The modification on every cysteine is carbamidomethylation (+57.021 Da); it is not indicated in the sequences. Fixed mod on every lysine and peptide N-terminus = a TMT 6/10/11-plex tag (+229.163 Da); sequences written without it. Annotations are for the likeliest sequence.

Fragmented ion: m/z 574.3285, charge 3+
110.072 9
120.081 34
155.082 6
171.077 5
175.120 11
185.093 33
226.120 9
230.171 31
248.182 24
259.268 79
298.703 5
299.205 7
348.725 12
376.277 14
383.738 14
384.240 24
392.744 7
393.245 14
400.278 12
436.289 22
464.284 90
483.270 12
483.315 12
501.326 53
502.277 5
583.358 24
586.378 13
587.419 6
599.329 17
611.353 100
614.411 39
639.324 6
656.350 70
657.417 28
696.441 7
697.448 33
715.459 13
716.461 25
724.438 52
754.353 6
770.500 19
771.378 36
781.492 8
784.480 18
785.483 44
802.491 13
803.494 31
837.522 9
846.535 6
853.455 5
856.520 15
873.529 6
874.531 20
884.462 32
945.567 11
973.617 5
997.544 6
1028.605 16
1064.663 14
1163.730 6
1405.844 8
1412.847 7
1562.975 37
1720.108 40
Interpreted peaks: 175.120: y1; 502.277: y4; 599.329: y5; 656.350: y6; 771.378: y7; 884.462: y8; 997.544: y9; 464.284: b2; 611.353: b3; 724.438: b4; 837.522: b5; 639.324: y6-NH3; 754.353: y7-NH3; 436.289: a2; 583.358: a3; 696.441: a4; 110.072: imm H; 120.081: imm F; 230.171: cleaved tag
Peptide: PHFLILN(+0.98)GPNVNR (prob. 0.99)
PTMs: deamidation on N7; Molecular formula: C76[13C]4H126N21[15N]O20; Calculated mass: 1719.9623 Da; Matched intensity: 41%; Backbone bonds with an ion: 9 of 12; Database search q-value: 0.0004; Organism: Bacillus subtilis; Neutral mass: 1719.964 Da; Residues the ladder does not order: P1-H2, N10-N12

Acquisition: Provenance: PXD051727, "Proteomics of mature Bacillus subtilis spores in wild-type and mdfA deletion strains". The sample was prepared from Bacillus subtilis PY79. Sample details: strain: PY79; material: mature spores; extract: high pH reversed-phase peptide fraction; fraction: 7. Peptides were generated by digestion with trypsin. Instrument used: Orbitrap Fusion.